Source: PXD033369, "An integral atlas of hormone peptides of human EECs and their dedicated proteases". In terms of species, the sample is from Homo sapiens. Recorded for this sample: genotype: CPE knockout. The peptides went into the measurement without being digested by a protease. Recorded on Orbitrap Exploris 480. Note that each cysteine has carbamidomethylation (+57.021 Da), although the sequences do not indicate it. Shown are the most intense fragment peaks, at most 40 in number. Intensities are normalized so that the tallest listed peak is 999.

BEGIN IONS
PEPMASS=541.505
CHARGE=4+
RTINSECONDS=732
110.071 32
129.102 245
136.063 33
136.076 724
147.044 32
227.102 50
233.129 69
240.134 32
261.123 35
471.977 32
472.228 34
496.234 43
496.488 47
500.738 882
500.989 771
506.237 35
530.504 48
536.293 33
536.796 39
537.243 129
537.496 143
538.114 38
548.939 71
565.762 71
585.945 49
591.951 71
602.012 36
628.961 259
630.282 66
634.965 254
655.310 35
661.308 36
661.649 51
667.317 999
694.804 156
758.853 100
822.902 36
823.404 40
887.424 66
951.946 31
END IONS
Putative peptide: YPEEKKEEEGSANRRPED
Confidence: 90%
Modifications: none; Elemental formula: C89H139N27O36; Share of listed intensity explained: 81%; Organism: Homo sapiens; Order not shown by the fragments: E9-D18
Assigned peaks: 667.32 = y17³⁺; 500.74 = y17⁴⁺; 500.99 = y17⁴⁺+i; 136.08 = imm(Y); 634.97 = y16³⁺; 694.80 = y12²⁺; 537.50 = precursor-NH3⁴⁺+i; 537.24 = precursor-NH3⁴⁺; 758.85 = y13²⁺; 591.95 = y15³⁺; 548.94 = y14³⁺; 565.76 = y10²⁺; 233.13 = a2; 887.42 = y15²⁺; 630.28 = y11²⁺; 227.10 = int. PE; 823.40 = y14²⁺+i; 822.90 = y14²⁺; 261.12 = b2; 506.24 = y13³⁺; 655.31 = y5-NH3; 951.95 = y16²⁺